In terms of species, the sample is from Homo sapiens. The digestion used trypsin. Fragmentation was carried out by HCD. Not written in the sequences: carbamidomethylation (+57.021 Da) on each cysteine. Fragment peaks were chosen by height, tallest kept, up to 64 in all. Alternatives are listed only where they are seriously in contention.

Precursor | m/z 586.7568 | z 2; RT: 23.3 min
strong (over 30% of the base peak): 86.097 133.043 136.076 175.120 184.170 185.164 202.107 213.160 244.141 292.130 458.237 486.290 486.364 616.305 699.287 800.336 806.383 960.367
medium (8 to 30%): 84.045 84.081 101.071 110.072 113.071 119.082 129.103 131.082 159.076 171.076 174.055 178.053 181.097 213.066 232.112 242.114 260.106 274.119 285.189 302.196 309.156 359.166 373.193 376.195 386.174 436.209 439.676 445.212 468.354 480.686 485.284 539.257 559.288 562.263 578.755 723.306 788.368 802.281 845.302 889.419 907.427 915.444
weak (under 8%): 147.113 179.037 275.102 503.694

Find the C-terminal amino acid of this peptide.
The residue is arginine (R).

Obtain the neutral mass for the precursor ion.
Using (m/z − 1.00728) × 2, the mass is 1171.499 Da.

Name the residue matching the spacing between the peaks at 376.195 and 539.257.
They sit 163.062 apart, and that matches tyrosine (Y) (residue mass 163.063).

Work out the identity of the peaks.
m/z 175.120: y1
m/z 376.195: y4
m/z 539.257: y5
m/z 699.287: y6
m/z 800.336: y7
m/z 960.367: y8
m/z 480.686: y8 2+
m/z 213.160: b2
m/z 373.193: b3
m/z 244.141: y2-H2O
m/z 359.166: y4-NH3
m/z 185.164: a2
m/z 86.097: L/I immonium
m/z 133.043: C(cam) immonium
m/z 136.076: Y immonium

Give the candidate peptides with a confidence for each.
LVCTCYGGSR [0.90]

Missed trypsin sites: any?
None.

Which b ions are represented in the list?
b2 and b3.